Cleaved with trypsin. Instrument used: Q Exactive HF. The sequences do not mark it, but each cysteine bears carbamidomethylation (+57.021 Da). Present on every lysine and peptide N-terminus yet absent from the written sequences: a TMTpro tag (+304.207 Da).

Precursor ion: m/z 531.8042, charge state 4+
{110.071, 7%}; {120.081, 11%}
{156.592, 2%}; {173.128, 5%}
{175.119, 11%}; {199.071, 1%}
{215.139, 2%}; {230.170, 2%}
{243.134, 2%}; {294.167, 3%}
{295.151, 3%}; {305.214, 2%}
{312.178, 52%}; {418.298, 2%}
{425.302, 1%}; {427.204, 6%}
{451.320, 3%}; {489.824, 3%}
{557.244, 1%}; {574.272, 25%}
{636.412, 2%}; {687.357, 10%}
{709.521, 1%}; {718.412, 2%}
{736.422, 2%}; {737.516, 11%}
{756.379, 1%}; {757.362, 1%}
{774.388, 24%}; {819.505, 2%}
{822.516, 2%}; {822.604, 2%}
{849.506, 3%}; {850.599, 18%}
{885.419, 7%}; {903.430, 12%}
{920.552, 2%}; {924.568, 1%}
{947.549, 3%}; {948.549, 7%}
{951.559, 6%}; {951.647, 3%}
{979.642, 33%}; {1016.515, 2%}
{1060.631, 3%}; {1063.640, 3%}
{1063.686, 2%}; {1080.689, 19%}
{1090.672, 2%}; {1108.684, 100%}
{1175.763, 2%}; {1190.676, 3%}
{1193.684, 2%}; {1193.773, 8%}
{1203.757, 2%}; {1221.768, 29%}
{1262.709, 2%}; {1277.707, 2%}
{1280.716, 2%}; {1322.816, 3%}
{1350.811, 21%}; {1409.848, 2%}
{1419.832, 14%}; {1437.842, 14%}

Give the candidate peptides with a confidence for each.
KLEEIESLFDHR
Assignment confidence: confident, 99%

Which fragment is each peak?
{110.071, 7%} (imm(H)); {120.081, 11%} (imm(F))
{156.592, 2%} (y2++); {173.128, 5%} (?)
{175.119, 11%} (y1+); {199.071, 1%} (?)
{215.139, 2%} (internal-LE-CO); {230.170, 2%} (?)
{243.134, 2%} (internal-LE); {294.167, 3%} (y2-H2O+)
{295.151, 3%} (y2-NH3+); {305.214, 2%} (tag ion)
{312.178, 52%} (y2+); {418.298, 2%} (?)
{425.302, 1%} (?); {427.204, 6%} (y3+)
{451.320, 3%} (?); {489.824, 3%} (?)
{557.244, 1%} (y4-NH3+); {574.272, 25%} (y4+)
{636.412, 2%} (?); {687.357, 10%} (y5+)
{709.521, 1%} (a1+); {718.412, 2%} (?)
{736.422, 2%} (?); {737.516, 11%} (b1+)
{756.379, 1%} (y6-H2O+); {757.362, 1%} (y6-NH3+)
{774.388, 24%} (y6+); {819.505, 2%} (?)
{822.516, 2%} (?); {822.604, 2%} (a2+)
{849.506, 3%} (b9++); {850.599, 18%} (b2+)
{885.419, 7%} (y7-H2O+); {903.430, 12%} (y7+)
{920.552, 2%} (?); {924.568, 1%} (?)
{947.549, 3%} (?); {948.549, 7%} (?)
{951.559, 6%} (?); {951.647, 3%} (a3+)
{979.642, 33%} (b3+); {1016.515, 2%} (y8+)
{1060.631, 3%} (?); {1063.640, 3%} (?)
{1063.686, 2%} (?); {1080.689, 19%} (a4+)
{1090.672, 2%} (b4-H2O+); {1108.684, 100%} (b4+)
{1175.763, 2%} (?); {1190.676, 3%} (?)
{1193.684, 2%} (?); {1193.773, 8%} (a5+)
{1203.757, 2%} (b5-H2O+); {1221.768, 29%} (b5+)
{1262.709, 2%} (?); {1277.707, 2%} (?)
{1280.716, 2%} (?); {1322.816, 3%} (a6+)
{1350.811, 21%} (b6+); {1409.848, 2%} (a7+)
{1419.832, 14%} (b7-H2O+); {1437.842, 14%} (b7+)

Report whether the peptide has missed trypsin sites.
Number missed: 1, directly after K1.

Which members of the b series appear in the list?
b1, b2, b3, b4, b5, b6, b7 and b9.

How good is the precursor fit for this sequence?
Calculation gives m/z 531.8041, hence an error of +0.2 ppm.

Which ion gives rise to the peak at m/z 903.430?
The peak at m/z 903.430 is y7+: the last 7 residues (ESLFDHR), charge 1+.